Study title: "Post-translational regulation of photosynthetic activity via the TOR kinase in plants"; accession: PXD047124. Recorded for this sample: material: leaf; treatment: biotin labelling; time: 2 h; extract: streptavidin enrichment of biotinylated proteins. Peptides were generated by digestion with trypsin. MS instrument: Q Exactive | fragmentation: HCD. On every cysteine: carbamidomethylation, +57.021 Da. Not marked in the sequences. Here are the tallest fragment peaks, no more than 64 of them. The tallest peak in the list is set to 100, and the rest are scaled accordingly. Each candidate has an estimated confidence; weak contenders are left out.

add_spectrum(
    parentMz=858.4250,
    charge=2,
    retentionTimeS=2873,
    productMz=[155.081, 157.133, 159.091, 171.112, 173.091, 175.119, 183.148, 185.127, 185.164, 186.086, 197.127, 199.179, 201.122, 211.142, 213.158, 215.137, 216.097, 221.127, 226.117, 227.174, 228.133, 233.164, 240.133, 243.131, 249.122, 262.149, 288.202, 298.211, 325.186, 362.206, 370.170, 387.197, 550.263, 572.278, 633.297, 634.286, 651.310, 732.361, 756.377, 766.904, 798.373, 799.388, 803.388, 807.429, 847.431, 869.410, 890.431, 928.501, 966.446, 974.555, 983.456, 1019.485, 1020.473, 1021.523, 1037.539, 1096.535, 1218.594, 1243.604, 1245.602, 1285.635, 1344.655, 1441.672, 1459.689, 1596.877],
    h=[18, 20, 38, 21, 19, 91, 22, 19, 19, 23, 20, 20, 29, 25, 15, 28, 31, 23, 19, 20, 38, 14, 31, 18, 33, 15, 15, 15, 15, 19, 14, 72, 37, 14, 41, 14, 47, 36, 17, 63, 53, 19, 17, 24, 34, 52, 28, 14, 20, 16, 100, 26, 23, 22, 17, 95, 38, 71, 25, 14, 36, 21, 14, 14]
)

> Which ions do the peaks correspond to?
y1 +R (175.119) | y3 +PD (387.197) | y4 +Y (550.263) | y5 +T (651.310) | y6 +F (798.373) | y7 +A (869.410) | y8 +N (983.456) | y9 +L (1096.535) | y10 +F (1243.604) | y11 +T (1344.655) | b8 (847.431) | y3-NH3 (370.170) | y5-H2O (633.297) | y5-NH3 (634.286) | y8-NH3 (966.446) | y12-NH3 (1441.672) | b3-H2O (240.133) | internal NA (186.086) | internal SL (201.122) | internal NT (216.097) | internal TF-CO (221.127) | internal LN (228.133) | internal TF (249.122) | internal TFL (362.206)

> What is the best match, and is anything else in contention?
GSLNTFLNAFTYPDR
Reliability: 99%
Next best: none

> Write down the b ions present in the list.
b8.

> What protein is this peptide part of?
Presequence protease 1, chloroplastic/mitochondrial-like (LOC104212641, A0A1U7V1K6, Nicotiana sylvestris), residues 179 to 193; the same sequence is also encoded elsewhere (other genes: 2).